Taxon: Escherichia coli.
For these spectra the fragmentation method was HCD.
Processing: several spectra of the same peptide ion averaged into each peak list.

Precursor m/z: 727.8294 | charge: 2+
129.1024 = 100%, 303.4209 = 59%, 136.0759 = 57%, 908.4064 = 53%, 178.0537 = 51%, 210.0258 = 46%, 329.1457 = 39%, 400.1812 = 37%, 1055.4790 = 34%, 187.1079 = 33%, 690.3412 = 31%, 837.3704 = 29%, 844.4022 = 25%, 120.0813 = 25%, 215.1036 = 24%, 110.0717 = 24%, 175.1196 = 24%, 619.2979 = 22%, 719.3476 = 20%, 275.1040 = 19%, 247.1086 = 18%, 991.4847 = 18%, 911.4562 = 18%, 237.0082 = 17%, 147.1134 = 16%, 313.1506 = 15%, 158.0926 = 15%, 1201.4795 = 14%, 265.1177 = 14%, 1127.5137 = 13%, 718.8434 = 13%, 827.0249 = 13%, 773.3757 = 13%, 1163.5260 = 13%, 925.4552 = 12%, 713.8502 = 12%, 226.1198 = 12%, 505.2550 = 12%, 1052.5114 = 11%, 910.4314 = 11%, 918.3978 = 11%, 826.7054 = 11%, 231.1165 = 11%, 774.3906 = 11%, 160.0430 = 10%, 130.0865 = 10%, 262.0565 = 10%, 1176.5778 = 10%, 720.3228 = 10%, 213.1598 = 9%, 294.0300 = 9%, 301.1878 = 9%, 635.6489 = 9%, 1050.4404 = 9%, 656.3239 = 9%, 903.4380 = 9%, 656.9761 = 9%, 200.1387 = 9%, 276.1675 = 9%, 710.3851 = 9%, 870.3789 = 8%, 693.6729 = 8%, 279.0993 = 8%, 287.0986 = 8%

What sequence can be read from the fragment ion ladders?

Precursor neutral mass is 1453.644 Da (m/z 727.8294, charge state 2+).

Reading from the C-terminal end, the y series starts at water plus a proton (19.018):
y1 175.1196: +156.1018 = R
y? 505.2550: +330.1354 = a gap, left open
y? 619.2979: +114.0429 = N
y? 690.3412: +71.0433 = A
y? 837.3704: +147.0292 = M(+15.99)
y? 908.4064: +71.0360 = A
y? 1055.4790: +147.0726 = F
Last y -> MH+ (whole peptide): 399.17 = a gap, left open

For the b series, read from the N-terminus and start from a proton (1.007):
b2 215.1036: +214.0963 = possibly D + V (order not shown)
b3 329.1457: +114.0421 = N
b4 400.1812: +71.0355 = A

These singly charged ions give only part of the sequence: <214.0963>NAFAM(+15.99)AN<330.1354>R.

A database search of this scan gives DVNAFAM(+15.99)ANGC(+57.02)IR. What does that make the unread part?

214.0963 = DV (calculated 214.095)
330.1354 = GC(+57.02)I (calculated 330.136)
The peptide's calculated mass is 1453.644 Da.

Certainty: 99%
Ion assignments:
m/z 120.0813: imm. F
m/z 158.0926: y1-NH3
m/z 175.1196: y1
m/z 187.1079: a2
m/z 215.1036: b2
m/z 329.1457: b3
m/z 400.1812: b4
m/z 505.2550: y4
m/z 619.2979: y5
m/z 690.3412: y6
m/z 773.3757: y7-CH4SO
m/z 774.3906: y7-CH4SO isotope
m/z 837.3704: y7
m/z 844.4022: y8-CH4SO
m/z 908.4064: y8
m/z 991.4847: y9-CH4SO
m/z 1055.4790: y9